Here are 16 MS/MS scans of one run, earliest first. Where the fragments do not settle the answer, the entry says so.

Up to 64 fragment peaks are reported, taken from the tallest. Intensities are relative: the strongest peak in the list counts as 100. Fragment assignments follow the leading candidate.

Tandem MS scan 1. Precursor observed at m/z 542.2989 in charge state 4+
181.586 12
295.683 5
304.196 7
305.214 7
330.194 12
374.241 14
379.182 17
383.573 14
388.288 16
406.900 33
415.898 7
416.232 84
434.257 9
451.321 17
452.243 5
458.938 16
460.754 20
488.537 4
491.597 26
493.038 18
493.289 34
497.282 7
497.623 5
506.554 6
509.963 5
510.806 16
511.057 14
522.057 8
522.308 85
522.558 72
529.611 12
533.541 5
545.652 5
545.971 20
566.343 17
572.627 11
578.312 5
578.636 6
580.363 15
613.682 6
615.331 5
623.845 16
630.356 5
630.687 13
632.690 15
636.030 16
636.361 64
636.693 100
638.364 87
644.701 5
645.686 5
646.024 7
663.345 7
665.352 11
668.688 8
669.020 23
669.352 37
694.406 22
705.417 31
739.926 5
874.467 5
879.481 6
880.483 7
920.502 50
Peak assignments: 295.683 = b2^2+; 305.214 = intact tag; 330.194 = b3-98^2+; 379.182 = b3^2+; 416.232 = b5^3+; 434.257 = b1; 451.321 = y1; 452.243 = y5-17^2+; 460.754 = y5^2+; 491.597 = b7^3+; 529.611 = b8^3+; 572.627 = b9^3+; 578.312 = y9^3+; 580.363 = y2; 615.331 = b5-17^2+; 623.845 = b5^2+; 694.406 = y3; 705.417 = y7^2+; 739.926 = y8-98^2+; 920.502 = y5
ID: [+304.2071]-ERS[+79.9663]GK[+304.2071]PENEK[+304.2071], probability 0.99
Elemental formula: C71[13C]21H156N19[15N]6O31P; Bond coverage: 7 of 9

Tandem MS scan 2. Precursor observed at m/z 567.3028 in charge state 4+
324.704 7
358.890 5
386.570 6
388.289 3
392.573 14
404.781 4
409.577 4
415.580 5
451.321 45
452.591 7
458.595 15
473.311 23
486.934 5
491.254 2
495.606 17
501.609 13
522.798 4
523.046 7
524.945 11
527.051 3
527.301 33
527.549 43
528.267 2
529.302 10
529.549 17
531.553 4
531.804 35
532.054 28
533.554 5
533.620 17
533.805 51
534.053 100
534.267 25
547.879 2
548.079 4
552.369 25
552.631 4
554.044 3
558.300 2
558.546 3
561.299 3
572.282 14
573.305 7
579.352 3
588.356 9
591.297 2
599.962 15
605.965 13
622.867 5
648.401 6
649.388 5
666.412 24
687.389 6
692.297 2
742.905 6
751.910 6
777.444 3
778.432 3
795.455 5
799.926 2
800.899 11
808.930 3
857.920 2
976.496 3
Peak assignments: 324.704 = y3-18^2+; 358.890 = b4^3+; 392.573 = b5^3+; 404.781 = b2^2+; 451.321 = y1; 473.311 = b3^2+; 491.254 = b7^3+; 534.267 = b8^3+; 552.369 = y2; 572.282 = b9^3+; 579.352 = b5-18^2+; 588.356 = b5^2+; 605.965 = b10^3+; 622.867 = b6-98^2+; 648.401 = y3-18; 649.388 = y3-17; 666.412 = y3; 687.389 = b7-98^2+; 751.910 = b8-98^2+; 777.444 = y4-18; 778.432 = y4-17; 795.455 = y4; 800.899 = b8^2+; 808.930 = b9-98^2+; 857.920 = b9^2+
ID: [+304.2071]-AK[+304.2071]HETS[+79.9663]EENTK[+304.2071], probability 0.60 or [+304.2071]-AK[+304.2071]HET[+79.9663]SEENTK[+304.2071], probability 0.35
The fragments leave the site open.

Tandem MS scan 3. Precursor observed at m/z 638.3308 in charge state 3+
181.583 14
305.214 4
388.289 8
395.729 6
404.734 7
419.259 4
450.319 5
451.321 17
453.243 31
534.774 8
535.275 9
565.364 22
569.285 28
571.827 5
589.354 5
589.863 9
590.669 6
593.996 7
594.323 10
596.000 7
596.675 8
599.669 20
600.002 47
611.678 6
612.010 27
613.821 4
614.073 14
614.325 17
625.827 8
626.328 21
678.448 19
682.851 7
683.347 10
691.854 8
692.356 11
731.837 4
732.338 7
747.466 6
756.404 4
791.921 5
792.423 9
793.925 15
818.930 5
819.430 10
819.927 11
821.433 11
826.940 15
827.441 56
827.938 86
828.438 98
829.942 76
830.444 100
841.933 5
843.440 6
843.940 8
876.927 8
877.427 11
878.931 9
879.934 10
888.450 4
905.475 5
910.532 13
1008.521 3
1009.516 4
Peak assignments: 305.214 = intact tag; 395.729 = b4^2+; 419.259 = b1; 451.321 = y1; 453.243 = b5^2+; 534.774 = b6^2+; 535.275 = b6^2+ 13C; 565.364 = y2; 569.285 = b7-98^2+; 625.827 = b8-98^2+; 678.448 = y3; 682.851 = b9-98^2+; 683.347 = b9-98^2+ 13C; 731.837 = b9^2+; 747.466 = y4-98; 827.441 = y4-18; 888.450 = b5-17; 905.475 = b5; 910.532 = y5-98
ID: [+304.2071]-NSQRDYS[+79.9663]LNK[+304.2071], probability 0.99
Elemental formula: C66[13C]14H132N19[15N]4O28P; Bond coverage: 7 of 9

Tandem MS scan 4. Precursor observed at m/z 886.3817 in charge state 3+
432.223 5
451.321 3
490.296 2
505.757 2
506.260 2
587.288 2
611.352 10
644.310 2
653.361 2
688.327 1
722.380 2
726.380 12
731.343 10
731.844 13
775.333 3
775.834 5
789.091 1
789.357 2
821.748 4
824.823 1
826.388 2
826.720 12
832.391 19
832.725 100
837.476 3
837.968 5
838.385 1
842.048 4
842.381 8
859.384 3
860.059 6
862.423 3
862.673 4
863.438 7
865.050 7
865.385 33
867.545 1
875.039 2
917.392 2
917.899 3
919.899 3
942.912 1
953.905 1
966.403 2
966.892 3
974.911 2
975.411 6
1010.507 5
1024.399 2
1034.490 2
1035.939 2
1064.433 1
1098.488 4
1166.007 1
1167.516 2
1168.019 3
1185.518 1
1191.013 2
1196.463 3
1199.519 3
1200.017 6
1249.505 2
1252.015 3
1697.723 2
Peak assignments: 432.223 = y4^2+; 451.321 = y1; 490.296 = b2; 505.757 = y5^2+; 506.260 = y5^2+ 13C; 587.288 = y6^2+; 611.352 = y2; 644.310 = y7^2+; 653.361 = b3; 722.380 = b4-98; 726.380 = y3; 731.343 = y9^2+; 731.844 = y9^2+ 13C; 863.438 = y4; 865.050 = precursor-64^3+; 917.392 = b13-98^2+; 917.899 = b13-98^2+ 13C; 953.905 = y13-98^2+; 974.911 = b14-98^2+; 1010.507 = y5; 1098.488 = b7-98; 1185.518 = b8-98; 1196.463 = b7
ID: [+304.2071]-GQYS[+79.9663]NM[+15.9949]DSSNYFHDC[+57.0215]K[+304.2071], probability 0.99
Elemental formula: C97[13C]14H164N25[15N]4O40PS2; Bond coverage: 10 of 15

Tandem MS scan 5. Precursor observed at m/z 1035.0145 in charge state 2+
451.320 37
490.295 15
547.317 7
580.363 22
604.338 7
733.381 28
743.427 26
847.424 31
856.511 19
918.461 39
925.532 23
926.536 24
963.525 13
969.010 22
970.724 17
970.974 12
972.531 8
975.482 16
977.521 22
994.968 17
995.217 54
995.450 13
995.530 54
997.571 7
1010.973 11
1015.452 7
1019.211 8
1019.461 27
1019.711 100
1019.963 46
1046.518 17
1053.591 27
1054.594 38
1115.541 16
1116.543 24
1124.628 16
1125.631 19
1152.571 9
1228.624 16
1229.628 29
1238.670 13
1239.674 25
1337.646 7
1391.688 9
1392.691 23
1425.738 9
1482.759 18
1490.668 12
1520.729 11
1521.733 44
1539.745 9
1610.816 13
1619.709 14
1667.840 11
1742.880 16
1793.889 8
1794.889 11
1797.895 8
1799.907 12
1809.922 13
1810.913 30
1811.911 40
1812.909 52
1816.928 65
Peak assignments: 451.320 = y1; 490.295 = b3; 547.317 = b4; 580.363 = y2; 604.338 = b5; 733.381 = b6; 743.427 = y3; 847.424 = b7; 856.511 = y4; 918.461 = b8; 925.532 = y5-98; 926.536 = y5-98 13C; 975.482 = b9; 1046.518 = b10; 1053.591 = y7-98; 1115.541 = b11-98; 1124.628 = y8-98; 1125.631 = y8-98 13C; 1228.624 = b12-98; 1238.670 = y9-98; 1391.688 = b13-98; 1520.729 = b14-98
ID: [+304.2071]-GGAGGENAGAS[+79.9663]LYEK[+304.2071], probability 0.99
Elemental formula: C73[13C]14H140N19[15N]4O32P; Bond coverage: 12 of 14

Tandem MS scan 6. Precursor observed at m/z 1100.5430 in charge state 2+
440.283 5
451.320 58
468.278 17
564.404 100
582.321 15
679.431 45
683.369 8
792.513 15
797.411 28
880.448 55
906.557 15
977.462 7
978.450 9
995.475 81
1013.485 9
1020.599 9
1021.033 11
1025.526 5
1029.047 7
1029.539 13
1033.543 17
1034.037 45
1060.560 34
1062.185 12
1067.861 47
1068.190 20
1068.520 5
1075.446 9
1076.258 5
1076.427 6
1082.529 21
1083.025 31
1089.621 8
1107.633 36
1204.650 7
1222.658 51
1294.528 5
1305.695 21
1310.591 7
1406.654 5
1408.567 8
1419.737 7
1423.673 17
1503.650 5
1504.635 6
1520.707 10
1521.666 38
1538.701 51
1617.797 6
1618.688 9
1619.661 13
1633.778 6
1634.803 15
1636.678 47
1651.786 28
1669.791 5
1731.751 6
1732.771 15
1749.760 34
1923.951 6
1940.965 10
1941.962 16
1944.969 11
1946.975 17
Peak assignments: 440.283 = a1; 451.320 = y1; 468.278 = b1; 564.404 = y2; 582.321 = b2; 679.431 = y3; 683.369 = b3; 792.513 = y4; 797.411 = b4; 880.448 = b5-98; 906.557 = y5; 995.475 = b6-98; 1020.599 = y6; 1075.446 = b6-18; 1076.427 = b6-17; 1089.621 = y7-18; 1107.633 = y7; 1204.650 = y8-18; 1222.658 = y8; 1294.528 = b8; 1305.695 = y9-98; 1310.591 = b9-98; 1408.567 = b9; 1419.737 = y10-98; 1423.673 = b10-98; 1503.650 = b10-18; 1504.635 = b10-17; 1521.666 = b10; 1538.701 = b11-98; 1619.661 = b11-17; 1636.678 = b11; 1651.786 = b12-98; 1731.751 = b12-18; 1749.760 = b12
ID: [+304.2071]-YNTNT[+79.9663]DSNNIDIK[+304.2071], probability 0.98
Elemental formula: C78[13C]14H149N20[15N]4O35P; Bond coverage: 12 of 12

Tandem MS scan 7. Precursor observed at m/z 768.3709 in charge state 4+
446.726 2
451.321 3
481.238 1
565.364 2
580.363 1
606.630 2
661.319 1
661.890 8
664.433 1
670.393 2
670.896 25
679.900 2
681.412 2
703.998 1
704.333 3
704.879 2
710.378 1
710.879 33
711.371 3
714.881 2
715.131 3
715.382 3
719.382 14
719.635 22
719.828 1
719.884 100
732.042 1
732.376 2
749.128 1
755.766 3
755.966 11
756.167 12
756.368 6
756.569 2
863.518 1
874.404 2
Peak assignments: 446.726 = b5^2+; 451.321 = y1; 481.238 = b6-98^2+; 580.363 = y2; 606.630 = b9^3+; 681.412 = y3; 703.998 = b11^3+; 704.333 = b11^3+ 13C; 863.518 = y5-98
ID: [+304.2071]-NSRDDS[+79.9663]YK[+304.2071]YYES[+79.9663]ITEK[+304.2071], probability 0.50 or [+304.2071]-NSRDDS[+79.9663]YK[+304.2071]YY[+79.9663]ESITEK[+304.2071], probability 0.05 or [+304.2071]-NS[+79.9663]RDDSYK[+304.2071]YYES[+79.9663]ITEK[+304.2071], probability 0.05 or [+304.2071]-NSRDDSY[+79.9663]K[+304.2071]YYES[+79.9663]ITEK[+304.2071], probability 0.05
The fragments leave the site open.

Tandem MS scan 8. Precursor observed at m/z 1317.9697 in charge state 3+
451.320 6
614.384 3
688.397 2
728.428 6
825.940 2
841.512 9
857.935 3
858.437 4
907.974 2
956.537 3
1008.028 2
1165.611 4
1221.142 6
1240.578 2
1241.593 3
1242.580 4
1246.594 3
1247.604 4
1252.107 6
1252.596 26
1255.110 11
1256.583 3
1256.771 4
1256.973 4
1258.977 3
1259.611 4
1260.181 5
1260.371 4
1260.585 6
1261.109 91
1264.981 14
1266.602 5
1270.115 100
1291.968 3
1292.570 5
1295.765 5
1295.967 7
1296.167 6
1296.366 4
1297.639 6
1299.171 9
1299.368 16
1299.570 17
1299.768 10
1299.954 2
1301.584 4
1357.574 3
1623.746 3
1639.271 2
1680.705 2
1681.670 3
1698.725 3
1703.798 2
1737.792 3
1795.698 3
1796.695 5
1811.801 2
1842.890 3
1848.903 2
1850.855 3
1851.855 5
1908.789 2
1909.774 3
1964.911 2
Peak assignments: 451.320 = y1; 1247.604 = y7-18
ID: [+304.2071]-QEDM[+15.9949]ENK[+304.2071]VDVTVNESNTET[+79.9663]YNEVQK[+304.2071], probability 0.20 or [+304.2071]-QEDM[+15.9949]ENK[+304.2071]VDVTVNESNTETY[+79.9663]NEVQK[+304.2071], probability 0.15 or [+304.2071]-QEDM[+15.9949]ENK[+304.2071]VDVTVNES[+79.9663]NTETYNEVQK[+304.2071], probability 0.10 or [+304.2071]-QEDM[+15.9949]ENK[+304.2071]VDVTVNESNT[+79.9663]ETYNEVQK[+304.2071], probability 0.05
The fragments leave the site open.

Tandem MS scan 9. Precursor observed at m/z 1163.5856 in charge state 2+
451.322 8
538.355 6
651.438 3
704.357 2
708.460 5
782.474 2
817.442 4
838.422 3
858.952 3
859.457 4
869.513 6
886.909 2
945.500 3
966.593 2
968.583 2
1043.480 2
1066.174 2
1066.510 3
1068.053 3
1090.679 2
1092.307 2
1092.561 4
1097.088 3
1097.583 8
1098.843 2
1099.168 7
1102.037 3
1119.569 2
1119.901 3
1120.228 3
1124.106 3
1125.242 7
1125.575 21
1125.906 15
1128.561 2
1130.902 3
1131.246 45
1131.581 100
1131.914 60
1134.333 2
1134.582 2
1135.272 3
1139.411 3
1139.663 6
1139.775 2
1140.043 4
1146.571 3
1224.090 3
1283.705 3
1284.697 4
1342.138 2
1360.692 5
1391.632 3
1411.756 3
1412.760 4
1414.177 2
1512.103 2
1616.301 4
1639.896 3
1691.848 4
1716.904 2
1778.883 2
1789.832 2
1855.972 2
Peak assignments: 451.322 = y1; 538.355 = y2; 651.438 = y3; 704.357 = b4-98; 782.474 = y4; 817.442 = b5-98; 869.513 = y5; 945.500 = b6-98; 968.583 = y6; 1043.480 = b6; 1146.571 = b8-98; 1283.705 = y9; 1411.756 = y10; 1412.760 = y10 13C
ID: [+304.2071]-SS[+79.9663]ENIQSNNVSMISK[+304.2071], probability 0.45 or [+304.2071]-S[+79.9663]SENIQSNNVSMISK[+304.2071], probability 0.45
The fragments leave the site open.

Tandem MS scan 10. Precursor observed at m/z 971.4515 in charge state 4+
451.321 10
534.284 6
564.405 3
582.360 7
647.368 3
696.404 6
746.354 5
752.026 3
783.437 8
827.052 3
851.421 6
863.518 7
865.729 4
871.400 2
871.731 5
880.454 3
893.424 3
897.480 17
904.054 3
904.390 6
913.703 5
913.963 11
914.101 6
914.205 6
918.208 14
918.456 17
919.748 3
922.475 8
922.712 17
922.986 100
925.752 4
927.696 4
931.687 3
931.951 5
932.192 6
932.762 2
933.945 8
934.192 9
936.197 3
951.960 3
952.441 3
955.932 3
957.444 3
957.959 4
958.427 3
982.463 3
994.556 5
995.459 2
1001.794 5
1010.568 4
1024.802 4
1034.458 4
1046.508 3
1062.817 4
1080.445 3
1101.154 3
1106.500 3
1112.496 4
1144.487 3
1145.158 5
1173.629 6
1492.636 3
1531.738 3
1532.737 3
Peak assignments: 451.321 = y1; 534.284 = b2; 582.360 = y2; 647.368 = b3; 696.404 = y3; 746.354 = b13^3+; 783.437 = y4; 880.454 = y5-17; 897.480 = y5; 904.054 = b17^3+; 904.390 = b17^3+ 13C; 1010.568 = y6; 1046.508 = b7-98; 1101.154 = b22^3+; 1144.487 = b7; 1173.629 = y7; 1531.738 = y10; 1532.737 = y10 13C
ID: [+304.2071]-NDITS[+79.9663]NDIHS[+79.9663]QK[+304.2071]DDNEDYINSNMK[+304.2071], probability 0.50 or [+304.2071]-NDIT[+79.9663]SNDIHS[+79.9663]QK[+304.2071]DDNEDYINSNMK[+304.2071], probability 0.45
The fragments leave the site open.

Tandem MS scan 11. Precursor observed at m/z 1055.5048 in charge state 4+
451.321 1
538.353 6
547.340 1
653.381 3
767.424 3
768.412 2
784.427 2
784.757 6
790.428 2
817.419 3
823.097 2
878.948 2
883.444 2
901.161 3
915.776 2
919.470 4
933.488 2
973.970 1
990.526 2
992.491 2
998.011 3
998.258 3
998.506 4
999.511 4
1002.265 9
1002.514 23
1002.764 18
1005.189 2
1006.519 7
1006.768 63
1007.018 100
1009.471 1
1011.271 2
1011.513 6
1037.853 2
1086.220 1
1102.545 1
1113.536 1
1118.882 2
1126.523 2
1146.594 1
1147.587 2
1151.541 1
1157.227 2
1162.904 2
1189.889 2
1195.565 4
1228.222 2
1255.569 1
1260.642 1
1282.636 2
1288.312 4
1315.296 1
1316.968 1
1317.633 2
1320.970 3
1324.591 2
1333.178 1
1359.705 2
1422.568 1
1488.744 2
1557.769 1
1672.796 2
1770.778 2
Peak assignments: 451.321 = y1; 538.353 = y2; 547.340 = b2; 653.381 = y3; 767.424 = y4; 790.428 = b4; 919.470 = b5; 933.488 = b15^3+; 1146.594 = b7; 1151.541 = b20^3+; 1260.642 = b8; 1282.636 = y13^2+; 1359.705 = b9; 1488.744 = b10; 1557.769 = b11-98; 1672.796 = b12-98; 1770.778 = b12
ID: [+304.2071]-IENEELNNVES[+79.9663]DK[+304.2071]YK[+304.2071]S[+79.9663]ENEDNDSK[+304.2071], probability 0.50 or [+304.2071]-IENEELNNVES[+79.9663]DK[+304.2071]Y[+79.9663]K[+304.2071]SENEDNDSK[+304.2071], probability 0.40
The fragments leave the site open.

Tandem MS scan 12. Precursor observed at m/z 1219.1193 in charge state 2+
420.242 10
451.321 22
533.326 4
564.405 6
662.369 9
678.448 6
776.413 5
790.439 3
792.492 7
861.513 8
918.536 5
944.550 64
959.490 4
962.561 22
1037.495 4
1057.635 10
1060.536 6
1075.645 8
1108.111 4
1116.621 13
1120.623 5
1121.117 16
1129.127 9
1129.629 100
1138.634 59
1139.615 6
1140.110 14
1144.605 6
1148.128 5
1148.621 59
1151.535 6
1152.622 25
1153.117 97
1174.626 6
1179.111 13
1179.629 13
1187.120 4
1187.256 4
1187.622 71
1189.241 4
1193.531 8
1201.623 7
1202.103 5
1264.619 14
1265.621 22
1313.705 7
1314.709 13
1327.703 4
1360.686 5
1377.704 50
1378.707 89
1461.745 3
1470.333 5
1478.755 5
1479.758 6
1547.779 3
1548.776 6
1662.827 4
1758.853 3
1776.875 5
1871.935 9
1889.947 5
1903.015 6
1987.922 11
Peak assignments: 420.242 = b1; 451.321 = y1; 533.326 = b2; 564.405 = y2; 662.369 = b3; 678.448 = y3; 776.413 = b4; 792.492 = y4; 861.513 = y5-98; 959.490 = y5; 962.561 = y6-98; 1037.495 = b6; 1060.536 = y6; 1075.645 = y7-98; 1151.535 = b7; 1187.120 = precursor-64^2+; 1264.619 = b8; 1313.705 = b9-64; 1360.686 = b9-17; 1377.704 = b9; 1478.755 = b10; 1479.758 = b10 13C; 1547.779 = b11-98; 1548.776 = b11-98 13C; 1758.853 = y12-17
ID: [+304.2071]-DLENM[+15.9949]NNIITS[+79.9663]NNIK[+304.2071], probability 0.99
Elemental formula: C87[13C]14H172N23[15N]4O37PS; Bond coverage: 13 of 14

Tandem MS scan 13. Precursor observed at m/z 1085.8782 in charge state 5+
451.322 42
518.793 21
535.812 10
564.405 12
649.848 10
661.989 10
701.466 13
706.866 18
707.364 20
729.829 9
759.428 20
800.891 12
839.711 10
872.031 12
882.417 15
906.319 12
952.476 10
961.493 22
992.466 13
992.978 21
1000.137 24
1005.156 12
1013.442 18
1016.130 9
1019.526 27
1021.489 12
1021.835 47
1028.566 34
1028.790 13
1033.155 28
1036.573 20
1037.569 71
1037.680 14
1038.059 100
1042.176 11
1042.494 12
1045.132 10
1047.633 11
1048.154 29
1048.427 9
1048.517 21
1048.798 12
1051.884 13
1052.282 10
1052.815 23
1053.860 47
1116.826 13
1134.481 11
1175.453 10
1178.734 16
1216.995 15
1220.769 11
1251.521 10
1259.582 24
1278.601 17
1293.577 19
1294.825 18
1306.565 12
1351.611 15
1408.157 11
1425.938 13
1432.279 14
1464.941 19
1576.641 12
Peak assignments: 451.322 = y1; 518.793 = y6^2+; 564.405 = y2; 701.466 = y3; 706.866 = b7^2+; 707.364 = b7^2+ 13C; 759.428 = y10^2+; 800.891 = b9^2+; 952.476 = y14-17^2+; 1036.573 = y6; 1306.565 = b17^2+
ID: [+304.2071]-SK[+304.2071]EDNDDMGY[+79.9663]HTGDENDIFEDC[+57.0215]NDSNSDRPIDGYDHLK[+304.2071], probability 0.15 or [+304.2071]-SK[+304.2071]EDNDDMGYHT[+79.9663]GDENDIFEDC[+57.0215]NDSNSDRPIDGYDHLK[+304.2071], probability 0.15 or [+304.2071]-SK[+304.2071]EDNDDMGYHTGDENDIFEDC[+57.0215]NDS[+79.9663]NSDRPIDGYDHLK[+304.2071], probability 0.15 or [+304.2071]-SK[+304.2071]EDNDDMGYHTGDENDIFEDC[+57.0215]NDSNS[+79.9663]DRPIDGYDHLK[+304.2071], probability 0.10
The fragments leave the site open.

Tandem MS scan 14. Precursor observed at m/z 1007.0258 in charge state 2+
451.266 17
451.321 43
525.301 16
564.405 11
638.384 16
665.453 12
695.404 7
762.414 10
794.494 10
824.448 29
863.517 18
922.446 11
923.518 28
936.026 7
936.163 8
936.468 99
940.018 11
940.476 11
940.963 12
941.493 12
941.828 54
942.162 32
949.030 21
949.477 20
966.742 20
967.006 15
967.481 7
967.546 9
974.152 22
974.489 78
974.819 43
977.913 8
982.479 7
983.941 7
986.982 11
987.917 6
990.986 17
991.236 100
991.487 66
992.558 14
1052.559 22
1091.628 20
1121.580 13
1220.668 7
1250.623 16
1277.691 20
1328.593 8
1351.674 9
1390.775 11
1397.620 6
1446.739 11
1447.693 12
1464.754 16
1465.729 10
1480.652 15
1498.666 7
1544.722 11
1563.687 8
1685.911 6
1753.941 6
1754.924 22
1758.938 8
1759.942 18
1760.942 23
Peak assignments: 451.321 = y1; 525.301 = b2; 564.405 = y2; 638.384 = b3; 665.453 = y3; 695.404 = b4; 794.494 = y4; 824.448 = b5; 863.517 = y5-98; 923.518 = b6; 992.558 = y6-98; 1052.559 = b7; 1091.628 = y7-98; 1121.580 = b8-98; 1220.668 = y8-98; 1250.623 = b9-98; 1277.691 = y9-98; 1351.674 = b10-98; 1390.775 = y10-98; 1464.754 = b11-98; 1544.722 = b11-18
ID: [+304.2071]-GYLGEVES[+79.9663]ETIK[+304.2071], probability 0.99
Elemental formula: C74[13C]14H144N15[15N]4O31P; Bond coverage: 10 of 11

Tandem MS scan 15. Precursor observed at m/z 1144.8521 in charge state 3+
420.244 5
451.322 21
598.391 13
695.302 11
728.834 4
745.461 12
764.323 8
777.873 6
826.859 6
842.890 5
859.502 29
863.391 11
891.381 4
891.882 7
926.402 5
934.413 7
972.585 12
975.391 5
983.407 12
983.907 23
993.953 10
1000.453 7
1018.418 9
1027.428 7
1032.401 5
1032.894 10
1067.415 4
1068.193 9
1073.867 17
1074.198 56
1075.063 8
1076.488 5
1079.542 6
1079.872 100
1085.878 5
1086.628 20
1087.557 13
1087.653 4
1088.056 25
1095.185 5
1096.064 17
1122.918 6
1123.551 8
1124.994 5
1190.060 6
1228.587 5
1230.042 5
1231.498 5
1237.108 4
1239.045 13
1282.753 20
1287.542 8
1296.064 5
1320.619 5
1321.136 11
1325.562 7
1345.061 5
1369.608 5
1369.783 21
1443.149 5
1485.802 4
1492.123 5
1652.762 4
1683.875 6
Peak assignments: 420.244 = b1; 451.322 = y1; 598.391 = y2; 695.302 = b3; 745.461 = y3; 764.323 = b4-98; 777.873 = b11-98^2+; 826.859 = b11^2+; 859.502 = y4; 863.391 = b5-98; 891.381 = b12^2+; 891.882 = b12^2+ 13C; 972.585 = y5; 983.407 = b14-98^2+; 983.907 = b14-98^2+ 13C; 1000.453 = b6-98; 1032.401 = b14^2+; 1032.894 = b14^2+ 13C; 1086.628 = y6; 1124.994 = b17-98^2+; 1282.753 = y8; 1287.542 = b19^2+; 1325.562 = b8; 1369.783 = y9
ID: [+304.2071]-DC[+57.0215]DS[+79.9663]VHNINNVES[+79.9663]DSPVNINFFK[+304.2071], probability 0.95
Elemental formula: C129[13C]14H222N34[15N]4O53P2S; Bond coverage: 13 of 22

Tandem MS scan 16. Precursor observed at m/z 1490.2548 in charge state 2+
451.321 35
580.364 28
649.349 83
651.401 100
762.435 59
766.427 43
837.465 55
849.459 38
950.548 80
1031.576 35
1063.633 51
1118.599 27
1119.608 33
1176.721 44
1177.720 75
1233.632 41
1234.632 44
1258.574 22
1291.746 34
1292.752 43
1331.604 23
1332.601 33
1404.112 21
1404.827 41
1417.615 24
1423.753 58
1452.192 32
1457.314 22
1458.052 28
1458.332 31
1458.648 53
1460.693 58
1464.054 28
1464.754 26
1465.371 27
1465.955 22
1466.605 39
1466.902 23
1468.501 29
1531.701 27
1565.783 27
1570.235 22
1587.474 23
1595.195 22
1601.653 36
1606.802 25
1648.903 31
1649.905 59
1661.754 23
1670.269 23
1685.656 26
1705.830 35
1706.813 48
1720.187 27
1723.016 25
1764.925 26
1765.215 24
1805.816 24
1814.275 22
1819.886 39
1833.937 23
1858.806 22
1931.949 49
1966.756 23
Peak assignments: 451.321 = y1; 580.364 = y2; 649.349 = b3; 651.401 = y3; 762.435 = b4; 766.427 = y4; 837.465 = y5; 849.459 = b5; 950.548 = y6; 1031.576 = b7-98; 1063.633 = y7; 1118.599 = b8-98; 1119.608 = b8-98 13C; 1176.721 = y8; 1233.632 = b9-98; 1234.632 = b9-98 13C; 1291.746 = y9; 1292.752 = y9 13C; 1331.604 = b9; 1332.601 = b9 13C; 1404.827 = y10; 1648.903 = y12; 1649.905 = y12 13C; 1705.830 = b13-98; 1833.937 = y14-17
ID: [+304.2071]-TQDISS[+79.9663]ISDEDIDIILADAEK[+304.2071], probability 0.70 or [+304.2071]-TQDISSIS[+79.9663]DEDIDIILADAEK[+304.2071], probability 0.20 or [+304.2071]-TQDIS[+79.9663]SISDEDIDIILADAEK[+304.2071], probability 0.10
The fragments leave the site open.

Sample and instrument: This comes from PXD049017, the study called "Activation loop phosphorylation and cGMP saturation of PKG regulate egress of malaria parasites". The sample was obtained from Plasmodium falciparum 3D7. Saponin-lysed schizonts, urea extraction, LysC/trypsin digestion, TMTpro 18-plex labelling, SMOAC (TiO2 and Fe-NTA) phosphopeptide enrichment, high-pH reversed-phase fractionation; nanoLC on 50 cm EASY-Spray column, Orbitrap DDA with HCD MS2 and SPS MS3. The sample: strain: 3D7; material: schizonts; treatment: compound 2 for 2 h then washout for 15 min; extract: phosphopeptides (SMOAC TiO2 and Fe-NTA), high pH reversed-phase fraction; tmt mix: PKG-GFP control, pkg T695A and pkg T695E lines (rapamycin treated), 3 biological x 2 technical replicates; fraction: 4. The digest was prepared with trypsin. Data were collected with CID fragmentation on Orbitrap Eclipse.